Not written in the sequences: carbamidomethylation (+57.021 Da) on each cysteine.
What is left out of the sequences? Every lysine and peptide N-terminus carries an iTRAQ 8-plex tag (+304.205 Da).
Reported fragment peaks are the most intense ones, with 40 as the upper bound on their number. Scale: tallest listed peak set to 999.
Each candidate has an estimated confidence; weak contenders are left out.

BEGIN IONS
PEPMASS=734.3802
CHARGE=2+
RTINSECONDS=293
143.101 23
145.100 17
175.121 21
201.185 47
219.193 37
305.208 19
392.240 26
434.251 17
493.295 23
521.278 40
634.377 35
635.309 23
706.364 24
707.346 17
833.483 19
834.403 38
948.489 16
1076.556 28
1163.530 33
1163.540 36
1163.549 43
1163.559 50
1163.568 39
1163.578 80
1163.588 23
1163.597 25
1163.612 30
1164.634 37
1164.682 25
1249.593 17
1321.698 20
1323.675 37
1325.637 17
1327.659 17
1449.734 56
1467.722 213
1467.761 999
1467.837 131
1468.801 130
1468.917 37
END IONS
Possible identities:
1. SEIQAAGASSSR - 0.90
Modifications: only the fixed ones | Error: -11.8 ppm | Explained intensity: 48% | Measured neutral mass: 1466.746 Da | Order not shown by the fragments: Q4-A5, A6-S11
Ions assigned: y1 (175.121); y7 (635.309); y9 (834.403); b1 (392.240); b2 (521.278); b3 (634.377); b5 (833.483); a2 (493.295); precursor (1467.761)

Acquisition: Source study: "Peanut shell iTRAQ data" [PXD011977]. In terms of species, the sample is from Arachis hypogaea. Conditions of this sample: run type: fraction series; material: shell; extract: high-pH reversed-phase peptide fraction; itraq channels: mixed treatment conditions. Protein cleavage by trypsin. Tandem mass spectra were obtained on TripleTOF 5600.